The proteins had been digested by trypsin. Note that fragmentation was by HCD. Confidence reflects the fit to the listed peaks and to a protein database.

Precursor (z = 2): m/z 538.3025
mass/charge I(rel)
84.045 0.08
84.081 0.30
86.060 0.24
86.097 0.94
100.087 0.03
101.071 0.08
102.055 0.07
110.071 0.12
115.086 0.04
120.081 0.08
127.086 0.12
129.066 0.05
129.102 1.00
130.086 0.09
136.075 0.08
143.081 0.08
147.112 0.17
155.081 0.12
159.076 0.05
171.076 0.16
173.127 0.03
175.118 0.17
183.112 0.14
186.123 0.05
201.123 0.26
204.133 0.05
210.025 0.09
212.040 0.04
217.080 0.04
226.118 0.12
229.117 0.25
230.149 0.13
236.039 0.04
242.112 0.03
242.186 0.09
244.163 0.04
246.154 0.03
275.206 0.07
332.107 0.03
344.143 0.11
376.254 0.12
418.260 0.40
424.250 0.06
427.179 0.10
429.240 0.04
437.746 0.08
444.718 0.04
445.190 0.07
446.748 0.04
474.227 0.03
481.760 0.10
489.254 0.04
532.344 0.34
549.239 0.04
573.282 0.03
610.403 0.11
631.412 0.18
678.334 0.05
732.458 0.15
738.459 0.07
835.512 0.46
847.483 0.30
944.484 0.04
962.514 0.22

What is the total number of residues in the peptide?
10 amino acid residues.

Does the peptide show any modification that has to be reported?
Affirmative: deamidation on N2.

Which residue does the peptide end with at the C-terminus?
Lysine (K).

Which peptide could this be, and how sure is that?
LN[Deamidated]DTVGVTKK
Confidence: 99%

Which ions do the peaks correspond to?
ion	m/z
imm. K-NH3	84.081
imm. L/I	86.097
y(1)-H2O+	129.102
y(1)-NH3+	130.086
y(1)+	147.112
a(2)+	201.123
b(2)+	229.117
y(2)+	275.206
internal N[Deamidated]DT	332.107
b(3)+	344.143
y(3)+	376.254
y(8)++	424.250
b(4)-H2O+	427.179
b(4)+	445.190
y(9)++	481.760
y(5)+	532.344
y(6)+	631.412
y(7)+	732.458
y(8)+	847.483
y(9)+	962.514

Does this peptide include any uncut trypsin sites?
Yes: after K9 (1 in all).

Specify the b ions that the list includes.
b2, b3 and b4.